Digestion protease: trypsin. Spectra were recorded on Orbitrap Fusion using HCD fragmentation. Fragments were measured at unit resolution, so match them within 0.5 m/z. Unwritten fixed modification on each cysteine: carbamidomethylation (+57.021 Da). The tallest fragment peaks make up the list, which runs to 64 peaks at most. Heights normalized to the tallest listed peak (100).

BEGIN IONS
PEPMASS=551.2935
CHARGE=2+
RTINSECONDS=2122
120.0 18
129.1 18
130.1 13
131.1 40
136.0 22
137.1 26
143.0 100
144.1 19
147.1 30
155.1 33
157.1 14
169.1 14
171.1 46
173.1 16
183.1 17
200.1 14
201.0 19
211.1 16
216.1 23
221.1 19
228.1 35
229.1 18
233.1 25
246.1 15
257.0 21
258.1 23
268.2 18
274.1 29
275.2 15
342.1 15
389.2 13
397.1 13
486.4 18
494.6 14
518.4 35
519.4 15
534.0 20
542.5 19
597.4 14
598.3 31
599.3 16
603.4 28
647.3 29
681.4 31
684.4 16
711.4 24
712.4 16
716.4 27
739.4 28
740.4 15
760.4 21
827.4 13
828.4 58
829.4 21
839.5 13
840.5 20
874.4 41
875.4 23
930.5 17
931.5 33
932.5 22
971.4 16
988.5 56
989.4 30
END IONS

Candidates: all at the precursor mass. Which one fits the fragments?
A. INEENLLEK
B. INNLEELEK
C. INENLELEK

Pick B, INNLEELEK. b and y ions that find a matching peak: 7 for A, 10 for B and 7 for C.

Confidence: very strong
Explained peaks: y1 at 147.1, y3 at 389.2, y4 at 518.4, y5 at 647.3, y6 at 760.4, y7 at 874.4, y8 at 988.5, b2 at 228.1, b3 at 342.1, y1-H2O at 129.1, y2-H2O at 258.1, y8-NH3 at 971.4, b2-NH3 at 211.1, a2 at 200.1, p-H2O^2 at 542.5, y4 isotope at 519.4, y7 isotope at 875.4, y8 isotope at 989.4